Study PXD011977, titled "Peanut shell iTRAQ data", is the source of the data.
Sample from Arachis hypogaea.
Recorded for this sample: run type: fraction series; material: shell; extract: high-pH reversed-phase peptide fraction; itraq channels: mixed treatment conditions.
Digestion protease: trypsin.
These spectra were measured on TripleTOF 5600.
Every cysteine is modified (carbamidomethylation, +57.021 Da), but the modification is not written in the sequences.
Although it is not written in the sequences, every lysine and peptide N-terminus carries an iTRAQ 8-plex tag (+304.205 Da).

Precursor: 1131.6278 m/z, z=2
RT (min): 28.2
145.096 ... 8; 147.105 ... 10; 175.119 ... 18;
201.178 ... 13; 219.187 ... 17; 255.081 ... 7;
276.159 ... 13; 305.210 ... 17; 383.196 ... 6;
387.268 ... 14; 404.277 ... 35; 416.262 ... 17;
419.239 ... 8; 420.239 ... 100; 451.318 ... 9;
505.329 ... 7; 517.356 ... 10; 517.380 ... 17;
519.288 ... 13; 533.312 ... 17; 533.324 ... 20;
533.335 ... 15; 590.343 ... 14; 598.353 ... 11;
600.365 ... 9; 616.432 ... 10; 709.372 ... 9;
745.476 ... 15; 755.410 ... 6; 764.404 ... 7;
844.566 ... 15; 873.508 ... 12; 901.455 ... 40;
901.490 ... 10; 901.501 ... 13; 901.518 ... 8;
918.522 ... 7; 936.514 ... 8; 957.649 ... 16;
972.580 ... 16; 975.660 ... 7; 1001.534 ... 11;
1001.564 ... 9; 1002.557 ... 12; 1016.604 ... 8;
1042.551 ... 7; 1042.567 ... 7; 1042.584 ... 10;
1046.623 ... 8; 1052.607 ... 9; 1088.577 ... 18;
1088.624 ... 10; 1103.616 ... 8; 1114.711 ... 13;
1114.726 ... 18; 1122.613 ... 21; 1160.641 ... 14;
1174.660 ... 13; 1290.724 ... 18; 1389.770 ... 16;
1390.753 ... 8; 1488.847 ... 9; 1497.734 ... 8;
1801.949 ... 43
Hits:
1. DIGPSVVMASPSGLQSGLSR, 0.99
PTMs: only the fixed ones | Error: +18.5 ppm | Cleavages seen: 10 of 19 | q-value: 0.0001 | Measured neutral mass: 2261.241 Da | Residues the ladder does not order: P4-V6, P11-Q15, S16-S19
Annotation:
175.119  y_1
519.288  y_5
1001.534  y_10
1088.577  y_11
420.239  b_1
533.324  b_2
590.343  b_3
873.508  b_6
972.580  b_7
1103.616  b_8
1174.660  b_9
505.329  a_2
1122.613  precursor-H2O^2+
305.210  tag ion